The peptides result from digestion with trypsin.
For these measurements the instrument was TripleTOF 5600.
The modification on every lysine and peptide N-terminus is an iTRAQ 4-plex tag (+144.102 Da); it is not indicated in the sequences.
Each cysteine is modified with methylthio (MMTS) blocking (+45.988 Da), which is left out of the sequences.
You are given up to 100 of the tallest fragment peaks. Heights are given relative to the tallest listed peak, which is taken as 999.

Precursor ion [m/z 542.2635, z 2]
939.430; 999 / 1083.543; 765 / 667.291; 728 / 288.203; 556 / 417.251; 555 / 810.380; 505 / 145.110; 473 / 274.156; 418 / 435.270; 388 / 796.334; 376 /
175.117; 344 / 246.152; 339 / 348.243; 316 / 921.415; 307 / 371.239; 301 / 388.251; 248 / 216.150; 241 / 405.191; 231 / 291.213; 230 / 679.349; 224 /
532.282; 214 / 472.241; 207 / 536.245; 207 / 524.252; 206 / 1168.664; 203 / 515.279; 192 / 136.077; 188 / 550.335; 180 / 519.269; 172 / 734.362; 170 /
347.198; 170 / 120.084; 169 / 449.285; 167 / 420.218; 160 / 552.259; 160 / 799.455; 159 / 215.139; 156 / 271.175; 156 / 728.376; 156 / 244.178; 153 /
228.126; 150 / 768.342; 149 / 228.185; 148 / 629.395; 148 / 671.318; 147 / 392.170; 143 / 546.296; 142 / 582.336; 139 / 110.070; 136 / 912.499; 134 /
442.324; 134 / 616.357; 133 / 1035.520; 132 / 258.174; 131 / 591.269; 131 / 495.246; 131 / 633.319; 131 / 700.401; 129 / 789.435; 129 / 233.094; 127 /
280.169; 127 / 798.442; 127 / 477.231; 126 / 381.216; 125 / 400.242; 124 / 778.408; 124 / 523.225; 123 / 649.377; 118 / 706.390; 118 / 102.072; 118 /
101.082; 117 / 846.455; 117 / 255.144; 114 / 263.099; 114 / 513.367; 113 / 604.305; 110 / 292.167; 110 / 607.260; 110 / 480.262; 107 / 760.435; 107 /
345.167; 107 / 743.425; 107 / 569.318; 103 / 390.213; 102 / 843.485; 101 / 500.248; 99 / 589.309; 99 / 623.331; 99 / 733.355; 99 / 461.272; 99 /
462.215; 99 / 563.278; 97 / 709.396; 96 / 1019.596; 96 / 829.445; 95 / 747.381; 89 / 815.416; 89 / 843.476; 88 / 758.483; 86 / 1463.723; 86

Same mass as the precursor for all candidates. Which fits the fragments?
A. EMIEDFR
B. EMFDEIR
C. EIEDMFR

B. Matched b and y ions stand at 5 for A, 11 for B and 3 for C.

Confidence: 0.99
What each peak is: 175.117 (y1), 288.203 (y2), 417.251 (y3), 532.282 (y4), 679.349 (y5), 810.380 (y6), 274.156 (b1), 405.191 (b2), 552.259 (b3), 667.291 (b4), 796.334 (b5), 271.175 (y2-NH3), 768.342 (a5), 120.084 (F immonium), 145.110 (cleaved tag)